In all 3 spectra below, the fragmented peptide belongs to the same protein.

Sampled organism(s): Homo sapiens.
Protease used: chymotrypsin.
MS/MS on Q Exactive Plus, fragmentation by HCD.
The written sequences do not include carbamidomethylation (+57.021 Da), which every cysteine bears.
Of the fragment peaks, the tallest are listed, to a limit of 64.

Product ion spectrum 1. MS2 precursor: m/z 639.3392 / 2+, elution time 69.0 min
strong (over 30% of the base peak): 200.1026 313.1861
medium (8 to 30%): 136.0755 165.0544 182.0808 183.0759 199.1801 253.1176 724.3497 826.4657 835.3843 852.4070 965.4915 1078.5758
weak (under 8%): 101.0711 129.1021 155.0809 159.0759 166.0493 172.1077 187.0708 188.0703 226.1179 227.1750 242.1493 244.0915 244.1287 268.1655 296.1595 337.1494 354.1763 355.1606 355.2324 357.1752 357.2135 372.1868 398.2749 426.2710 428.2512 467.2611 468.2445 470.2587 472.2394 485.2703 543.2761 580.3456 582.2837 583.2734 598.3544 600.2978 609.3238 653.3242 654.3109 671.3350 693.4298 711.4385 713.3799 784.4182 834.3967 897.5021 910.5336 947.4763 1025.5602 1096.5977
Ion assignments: 182.0808 is y1 +Y, 253.1176 is y2 +A, 609.3238 is y5 +KLD, 724.3497 is y6 +D, 852.4070 is y7 +Q, 965.4915 is y8 +I, 1078.5758 is y9 +L, 200.1026 is b2 +AQ, 313.1861 is b3 +L, 426.2710 is b4 +I, 910.5336 is b8, 1025.5602 is b9 +D, 1096.5977 is b10 +A, 834.3967 is y7-H2O, 835.3843 is y7-NH3, 947.4763 is y8-H2O, 183.0759 is b2-NH3, 296.1595 is b3-NH3, 172.1077 is a2, 398.2749 is a4, 159.0759 is internal-DA-CO, 187.0708 is internal-DA, 199.1801 is internal-LI-CO, 227.1750 is internal-LI, 242.1493 is internal-QL, 244.0915 is internal-QD, 244.1287 is internal-DK, 355.2324 is internal-QLI, 357.1752 is internal-IQD, 357.2135 is internal-DKL, 372.1868 is internal-QDK, 428.2512 is internal-KLDA, 470.2587 is internal-LIQD, 472.2394 is internal-DKLD, 485.2703 is internal-IQDK, 101.0711 is immonium Q, 136.0755 is immonium Y
Candidate: AQLIQDKLDAY
Conf.: 0.99

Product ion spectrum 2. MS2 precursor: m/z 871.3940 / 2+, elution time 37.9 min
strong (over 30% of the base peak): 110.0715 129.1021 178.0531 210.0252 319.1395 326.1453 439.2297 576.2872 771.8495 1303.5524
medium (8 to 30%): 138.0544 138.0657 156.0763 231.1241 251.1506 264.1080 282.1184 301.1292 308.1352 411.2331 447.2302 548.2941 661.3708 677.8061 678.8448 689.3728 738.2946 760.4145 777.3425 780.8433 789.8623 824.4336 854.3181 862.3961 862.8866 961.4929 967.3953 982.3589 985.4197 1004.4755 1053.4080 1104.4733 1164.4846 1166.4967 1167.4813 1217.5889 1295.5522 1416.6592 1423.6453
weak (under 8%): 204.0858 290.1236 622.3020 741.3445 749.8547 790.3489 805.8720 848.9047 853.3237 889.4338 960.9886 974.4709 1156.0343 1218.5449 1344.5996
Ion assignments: 319.1395 is y2 +HY, 447.2302 is y3 +K, 738.2946 is y5 +CM, 853.3237 is y6 +D, 982.3589 is y7 +E, 1053.4080 is y8 +A, 1166.4967 is y9 +L, 1303.5524 is y10 +H, 777.3425 is y12^2 +HL, 326.1453 is b3 +STH, 439.2297 is b4 +L, 576.2872 is b5 +H, 689.3728 is b6 +L, 760.4145 is b7 +A, 1004.4755 is b9 +ED, 1295.5522 is b11 +CM, 1423.6453 is b12 +K, 780.8433 is b13^2 +H, 301.1292 is y2-H2O, 308.1352 is b3-H2O, 771.8495 is b13-H2O^2, 411.2331 is a4, 548.2941 is a5, 862.3961 is p-H2O^2, 862.8866 is p-NH3^2, 251.1506 is internal-HL, 110.0715 is immonium H
Candidate: STHLHLAEDCMKHY
Conf.: 0.99

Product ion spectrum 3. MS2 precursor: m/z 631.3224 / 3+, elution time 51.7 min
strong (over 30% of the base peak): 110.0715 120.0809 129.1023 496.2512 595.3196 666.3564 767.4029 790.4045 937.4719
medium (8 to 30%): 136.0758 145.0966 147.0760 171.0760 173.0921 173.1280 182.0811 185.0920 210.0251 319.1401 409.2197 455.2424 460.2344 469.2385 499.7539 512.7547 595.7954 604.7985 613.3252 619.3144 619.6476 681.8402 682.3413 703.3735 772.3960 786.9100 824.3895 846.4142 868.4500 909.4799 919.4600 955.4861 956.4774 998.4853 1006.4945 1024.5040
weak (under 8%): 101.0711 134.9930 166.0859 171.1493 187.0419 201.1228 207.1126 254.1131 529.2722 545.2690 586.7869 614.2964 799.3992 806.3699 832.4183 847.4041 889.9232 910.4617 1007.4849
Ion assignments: 182.0811 is y1 +Y, 409.2197 is y3 +AR, 496.2512 is y4 +S, 595.3196 is y5 +V, 666.3564 is y6 +A, 767.4029 is y7 +T, 868.4500 is y8 +T, 955.4861 is y9 +S, 846.4142 is y16^2, 201.1228 is b2 +IS, 703.3735 is b7, 790.4045 is b8 +S, 937.4719 is b9 +F, 469.2385 is b9^2, 1024.5040 is b10 +S, 512.7547 is b10^2, 586.7869 is y11-NH3^2, 772.3960 is b8-H2O, 919.4600 is b9-H2O, 460.2344 is b9-H2O^2, 1006.4945 is b10-H2O, 1007.4849 is b10-NH3, 604.7985 is b12-H2O^2, 173.1280 is a2, 909.4799 is a9, 145.0966 is internal-TA-CO, 173.0921 is internal-TA, 120.0809 is immonium F, 136.0758 is immonium Y
Candidate: ISTRSSASFSTTAVSARY
Conf.: 0.99

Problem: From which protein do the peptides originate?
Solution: Syntaxin-binding protein 1 (STXBP1, P61764).

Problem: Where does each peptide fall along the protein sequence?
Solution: AQLIQDKLDAY (202-212), STHLHLAEDCMKHY (345-358), ISTRSSASFSTTAVSARY (502-519).

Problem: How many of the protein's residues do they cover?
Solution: Sequence coverage: 43/594 residues, 7%.